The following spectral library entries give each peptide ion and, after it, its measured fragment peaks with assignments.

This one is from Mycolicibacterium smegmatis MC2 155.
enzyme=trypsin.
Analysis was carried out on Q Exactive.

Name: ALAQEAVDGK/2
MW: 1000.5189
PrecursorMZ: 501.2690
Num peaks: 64
70.066 30
72.082 40 immonium V
74.061 5
84.045 11 immonium E-H2O
84.082 18 immonium K-NH3
86.097 100 immonium L/I
98.097 3
101.072 8 immonium Q
102.056 6 immonium E
110.072 9
112.087 5
115.087 4
116.071 4
120.081 7
127.087 3
128.107 4
129.066 4
129.102 22 y1-H2O
130.087 12 y1-NH3
136.076 6
140.143 5
141.066 3
143.118 6 int AV-CO
147.077 3
147.113 15 y1
155.082 5
157.134 41 a2
158.093 7
160.043 3
169.097 4
169.135 4
171.113 5 int AV
173.092 3
175.120 23
183.077 5
185.129 22 b2
185.165 15
187.072 3
197.128 5
199.180 6
200.103 7 int AQ
201.124 4
204.135 15 y2
213.087 5
213.160 10
215.139 4
241.082 3
242.150 4
244.165 3
246.157 9
288.203 7
319.160 9 y3
329.146 4 int AQE
376.193 8
418.231 4 y4
489.260 5 y5
562.255 4
600.301 3 y6-H2O
618.308 6 y6
691.296 6
729.330 3 y7-NH3
746.360 4 y7
790.376 9
817.402 7 y8
Estimated probability: 99%

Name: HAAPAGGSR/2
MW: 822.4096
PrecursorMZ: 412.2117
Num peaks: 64
58.066 3
60.045 2 immonium S
60.057 2
70.066 12 immonium P
72.082 1
74.061 2
83.061 2
84.081 4
86.097 1
95.061 1
102.056 1
110.072 100 immonium H
111.068 1
112.087 3 immonium R-NH3
115.022 2
115.088 3 int AA-CO
127.073 8
129.103 3
136.087 5
138.067 5
140.143 2
141.103 4 int AP-CO
143.082 1 int AA
145.044 2
156.138 1
157.109 1 y1-H2O
158.092 3 y1-NH3
160.043 2
164.082 5
166.061 2
167.093 1
169.097 4 int AP
175.119 11 y1
181.109 34 a2
192.077 2
200.036 1
209.104 61 b2
226.119 1 int PAG
240.135 1 int AAP
245.125 1 y2-NH3
252.036 1
262.130 31 b3-H2O
272.647 2 y6(2+)
278.957 2
280.141 7 b3
283.141 2 int PAGG
289.029 18
298.322 2
307.011 1
319.173 1 y3
356.247 1
359.168 2 y4-NH3
376.194 2 y4
387.200 2
403.210 2 parent-H2O(2+)
430.205 2 y5-NH3
447.232 2 y5
484.256 1
526.275 1 y6-H2O
527.260 4 y6-NH3
544.285 26 y6
598.302 1
615.321 22 y7
686.359 13 y8
Estimated probability: 99%

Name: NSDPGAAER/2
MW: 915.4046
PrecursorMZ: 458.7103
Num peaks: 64
70.030 6
70.066 39 immonium P
72.082 7
84.045 5 immonium E-H2O
84.082 5
86.097 8
87.056 26 a1
88.040 27 immonium D
102.056 14 immonium E
110.072 3
112.087 5 immonium R-NH3
115.051 8
115.087 5 int AA-CO
116.071 3
127.087 3 int PG-CO
129.066 8 int GA
129.102 8
143.082 4 int AA
155.082 12 int PG
156.076 2
157.061 15
157.134 3
158.092 8 y1-NH3
167.045 9
173.092 14 int AE-CO
174.088 25 a2
175.119 37 y1
183.077 4 int AE-H2O
184.072 13 b2-H2O
185.056 26 b2-NH3
185.093 3
185.128 3
201.087 16 int AE
202.083 38 b2
215.115 3
226.119 11 int PGA
228.061 3
240.062 4
254.113 2 int AAE-H2O
257.160 4
272.125 4 int AAE
282.072 5
287.135 3 y2-NH3
289.161 5
297.155 4 int PGAA
299.099 6 b3-H2O
300.082 9 b3-NH3
300.659 35 y6(2+)
304.161 4 y2
317.110 7 b3
340.651 5
358.172 3 y7(2+)
375.200 7 y3
427.196 3
446.237 7 y4
447.233 17
503.257 25 y5
518.269 14
583.284 4 y6-NH3
600.310 100 y6
647.308 5
715.336 4 y7
718.345 6
812.346 3
Estimated probability: 99%

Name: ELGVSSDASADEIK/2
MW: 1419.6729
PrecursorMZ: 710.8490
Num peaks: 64
101.072 7
102.056 13 a1
120.082 5
129.067 14
129.103 89 y1-H2O
130.087 11 y1-NH3
141.067 7 int AS-H2O
147.114 19 y1
157.098 10 int GV
159.077 10 int AS
170.119 5
175.072 5 int SS
175.121 6
187.073 7 int DA
187.108 6 int VS
196.146 19
197.130 49
210.027 5
214.156 17
215.140 100 a2
224.141 11
225.125 83 b2-H2O
242.152 7
243.135 23 b2
244.130 13 int GVS
245.078 12 int DE
254.152 26
260.198 16 y2
272.089 8 int SSD-H2O
274.105 12 int SDA
282.147 13 b3-H2O
290.099 9 int SSD
300.158 33 b3
316.115 10 int ADE
338.209 6
343.127 7
345.143 6 int DASA
353.220 30
361.138 8 int SSDA
371.231 24 y3-H2O
381.213 7 b4-H2O
385.138 5
389.241 11 y3
403.148 10 int SADE
430.158 5
468.250 8 b5-H2O
501.281 11
504.271 18 y4
575.308 15 y5
594.301 16
634.233 5
662.340 17 y6
665.340 26
666.343 29
733.377 21 y7
745.272 6
763.276 8
778.424 28
848.405 17 y8
935.439 23 y9
1019.572 19
1022.470 71 y10
1121.526 5
1178.560 22 y12
Estimated probability: 99%

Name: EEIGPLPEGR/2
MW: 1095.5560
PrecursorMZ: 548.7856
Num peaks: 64
84.045 15 immonium E-H2O
84.082 22
85.011 6
86.097 100 immonium L/I
89.061 5
92.017 10
101.072 16
102.056 14 a1
112.087 5 immonium R-NH3
115.087 6
116.071 7
120.081 29
127.087 7
129.066 14
129.102 18
130.086 9
136.076 9
141.102 7
143.118 10
147.113 14
155.082 11
157.134 13
158.093 9 y1-NH3
169.098 6
169.134 11
171.077 6
171.113 8
173.129 13
175.119 31 y1
176.020 5
178.053 10
182.045 5
183.150 15
185.129 6
195.077 6
197.128 5
199.106 6
201.124 18
210.025 18
211.145 7
212.041 6
213.087 7
217.135 10
223.109 5
227.103 7
228.171 6
231.097 20 a2
232.141 13 y2
241.082 11 b2-H2O
245.129 7
259.092 19 b2
268.166 6 int IGP
288.203 32
320.161 10
441.210 5 y4-NH3
458.237 36 y4
494.234 7
628.341 6
641.301 5
668.375 17 y6
725.395 29 y7
759.440 11
811.372 9
838.479 9 y8
Estimated probability: 99%